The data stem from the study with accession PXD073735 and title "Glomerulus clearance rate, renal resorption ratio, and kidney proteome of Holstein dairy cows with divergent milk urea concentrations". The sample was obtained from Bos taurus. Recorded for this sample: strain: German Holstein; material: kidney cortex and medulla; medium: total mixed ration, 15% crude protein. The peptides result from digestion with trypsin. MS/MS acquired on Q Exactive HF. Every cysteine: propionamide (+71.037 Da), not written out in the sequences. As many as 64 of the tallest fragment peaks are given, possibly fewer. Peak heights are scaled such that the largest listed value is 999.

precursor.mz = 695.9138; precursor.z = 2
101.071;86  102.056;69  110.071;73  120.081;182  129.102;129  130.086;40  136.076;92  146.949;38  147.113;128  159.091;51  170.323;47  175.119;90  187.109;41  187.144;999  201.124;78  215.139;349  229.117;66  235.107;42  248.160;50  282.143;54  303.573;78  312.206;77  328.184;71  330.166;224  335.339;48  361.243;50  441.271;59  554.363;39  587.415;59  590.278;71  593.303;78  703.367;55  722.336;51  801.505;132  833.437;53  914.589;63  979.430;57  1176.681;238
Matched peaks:
y1: 147.113
y2: 248.160
y3: 361.243
y5: 587.415
y7: 801.505
y8: 914.589
y10: 1176.681
b2: 215.139
b3: 330.166
y1-H2O: 129.102
y1-NH3: 130.086
a2: 187.144
internal LD-CO: 201.124
internal LD: 229.117
internal IDV: 328.184
internal IDVL: 441.271
imm F: 120.081
Matches:
- TLDFIDVLLLTK (99%)
PTMs: none
Molecular formula: C66H111N13O19
Theoretical neutral mass: 1389.8119 Da
Precursor error: +0.8 ppm
Backbone bonds with an ion: 8 of 11
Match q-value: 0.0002
Order taken from the database: T1-L2, D6-V7